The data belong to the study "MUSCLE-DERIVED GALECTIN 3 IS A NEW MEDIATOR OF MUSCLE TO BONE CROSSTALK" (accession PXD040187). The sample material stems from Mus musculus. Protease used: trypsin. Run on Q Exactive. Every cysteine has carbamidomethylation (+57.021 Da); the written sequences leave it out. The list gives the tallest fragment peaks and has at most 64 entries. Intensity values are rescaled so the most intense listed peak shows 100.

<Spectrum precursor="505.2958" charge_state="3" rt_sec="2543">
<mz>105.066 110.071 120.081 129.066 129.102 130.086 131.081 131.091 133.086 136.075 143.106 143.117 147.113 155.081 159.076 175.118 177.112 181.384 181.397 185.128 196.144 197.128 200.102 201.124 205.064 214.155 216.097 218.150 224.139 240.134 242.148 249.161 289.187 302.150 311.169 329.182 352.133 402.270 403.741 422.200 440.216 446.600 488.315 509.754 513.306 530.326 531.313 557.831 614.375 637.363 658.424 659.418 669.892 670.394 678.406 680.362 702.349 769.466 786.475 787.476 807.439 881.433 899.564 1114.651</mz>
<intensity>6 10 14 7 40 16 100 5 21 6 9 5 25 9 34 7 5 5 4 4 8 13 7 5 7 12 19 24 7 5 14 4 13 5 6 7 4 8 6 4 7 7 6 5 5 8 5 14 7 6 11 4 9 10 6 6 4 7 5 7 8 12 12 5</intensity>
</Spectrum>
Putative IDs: {"SAQLSQLQKQLAAK": "secure, 99%"}
PTMs: none
Formula: C65H116N20O21
Monoisotopic mass: 1512.8624 Da
Intensity explained: 62%
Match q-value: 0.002
Protein: Prelamin-A/C (Lmna, P48678)
Measured neutral mass: 1512.866 Da
Termini: one end was not made by the enzyme
Residues whose order the peaks leave open: S1-A2, S5-Q6
Peak identities: 147.113 (y1), 218.150 (y2), 289.187 (y3), 402.270 (y4), 530.326 (y5), 658.424 (y6), 786.475 (y7), 899.564 (y8), 1114.651 (y10), 557.831 (y10++), 614.375 (y11++), 678.406 (y12++), 159.076 (b2), 129.102 (y1-H2O), 130.086 (y1-NH3), 201.124 (y2-NH3), 513.306 (y5-NH3), 669.892 (y12-NH3++), 131.081 (a2), 185.128 (internal-LA), 200.102 (internal-AQ), 214.155 (internal-QL-CO), 216.097 (internal-SQ), 242.148 (internal-QL), 311.169 (internal-QLS-H2O), 329.182 (internal-QLS), 670.394 (y12-NH3++ 13C)